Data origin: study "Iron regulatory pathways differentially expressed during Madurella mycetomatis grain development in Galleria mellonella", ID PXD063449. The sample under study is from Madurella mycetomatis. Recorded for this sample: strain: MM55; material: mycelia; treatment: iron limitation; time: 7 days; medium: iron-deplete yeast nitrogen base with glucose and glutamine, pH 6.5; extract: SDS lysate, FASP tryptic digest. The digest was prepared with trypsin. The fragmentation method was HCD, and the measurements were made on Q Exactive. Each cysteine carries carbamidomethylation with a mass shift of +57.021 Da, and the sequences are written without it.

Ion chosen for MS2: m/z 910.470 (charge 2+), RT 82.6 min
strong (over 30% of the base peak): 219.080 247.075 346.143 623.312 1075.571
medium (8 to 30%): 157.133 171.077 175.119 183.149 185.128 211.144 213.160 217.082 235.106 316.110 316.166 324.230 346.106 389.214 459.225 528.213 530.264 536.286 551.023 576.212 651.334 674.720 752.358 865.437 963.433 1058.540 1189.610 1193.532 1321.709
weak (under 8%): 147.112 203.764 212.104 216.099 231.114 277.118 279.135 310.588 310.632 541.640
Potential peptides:
* DMVLATNPLLESFGNAK (very high)
Chemical formula: C80H130N20O26S; Monoisotopic mass: 1818.9186 Da; Intensity explained: 74%; Precursor neutral mass: 1818.925 Da; Order not fixed by the main ion series: D1-M2, P8-L9, G14-A16
Fragment assignments: y1 at 147.112, internal-LA-CO at 157.133, internal-PL-CO at 183.149, internal-LA at 185.128, internal-PL at 211.144, internal-NP at 212.104, internal-VL at 213.160, internal-TN at 216.099, internal-ES at 217.082, a2 at 219.080, internal-MV at 231.114, internal-SF at 235.106, b2 at 247.075, internal-PLL at 324.230, b3 at 346.143, y4 at 389.214, b4 at 459.225, b5 at 530.264, y5 at 536.286, y6 at 623.312, y7 at 752.358, y8 at 865.437, y10-NH3 at 1058.540, y10 at 1075.571, y11 at 1189.610